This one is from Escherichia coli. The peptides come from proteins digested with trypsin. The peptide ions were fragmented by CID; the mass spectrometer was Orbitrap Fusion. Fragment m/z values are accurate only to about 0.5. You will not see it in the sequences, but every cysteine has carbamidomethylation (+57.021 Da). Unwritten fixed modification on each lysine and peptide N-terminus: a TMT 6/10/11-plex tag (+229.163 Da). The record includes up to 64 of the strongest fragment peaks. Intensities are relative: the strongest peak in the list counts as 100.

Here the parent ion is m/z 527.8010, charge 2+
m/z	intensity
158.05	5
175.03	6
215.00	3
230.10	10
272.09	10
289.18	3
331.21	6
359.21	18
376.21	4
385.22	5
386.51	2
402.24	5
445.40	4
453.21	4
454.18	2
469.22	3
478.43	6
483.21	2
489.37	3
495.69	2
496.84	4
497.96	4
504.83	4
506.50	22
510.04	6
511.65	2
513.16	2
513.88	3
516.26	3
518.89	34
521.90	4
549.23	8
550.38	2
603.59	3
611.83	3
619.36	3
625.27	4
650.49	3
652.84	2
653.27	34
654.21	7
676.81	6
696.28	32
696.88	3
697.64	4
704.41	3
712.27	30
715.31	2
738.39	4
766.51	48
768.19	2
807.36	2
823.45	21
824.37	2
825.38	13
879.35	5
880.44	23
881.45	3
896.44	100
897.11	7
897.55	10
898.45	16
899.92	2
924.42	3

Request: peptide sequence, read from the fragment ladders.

The precursor ion (m/z 527.8010, charge 2+) has a neutral mass of 1053.587 Da.

The y series goes from the C-terminus, and its starting value is water plus a proton (19.018):
y1 175.03: +156.01 = R
y ion 289.18: +114.15 = tentatively N, or G + G
y ion 402.24: +113.06 = L/I
y ion 549.23: +146.99 = F
y ion 696.28: +147.05 = F
Spacing between the final y ion and MH+: 358.31 = E with the terminal +229.16

From a start of one proton (1.007), the b ions read from the N-terminal end:
b1 359.21: +358.20 = E with the terminal +229.16
b3 653.27: +294.06 = possibly F + F, or F + M(+15.99), or M + Y, or M(+15.99) + M(+15.99)
b4 766.51: +113.24 = L/I
b5 823.45: +56.94 = G
b6 880.44: +56.99 = G
The last b ion falls 156.14 short of MH+ minus water, which corresponds to R

Assigned peptide EFFIGGR, theoretical mass 1053.581 Da. The mass differences alone cannot distinguish L from I.

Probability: 99%
Matched peaks: 175.03 -> y1 +R, 289.18 -> y3 +GG, 402.24 -> y4 +I, 549.23 -> y5 +F, 696.28 -> y6 +F, 359.21 -> b1 +E, 653.27 -> b3 +FF, 766.51 -> b4 +I, 823.45 -> b5 +G, 880.44 -> b6 +G, 158.05 -> y1-NH3, 272.09 -> y3-NH3, 385.22 -> y4-NH3, 331.21 -> a1, 625.27 -> a3, 738.39 -> a4, 518.89 -> p-H2O^2, 550.38 -> y5 iso1, 654.21 -> b3 iso1, 824.37 -> b5 iso1, 881.45 -> b6 iso1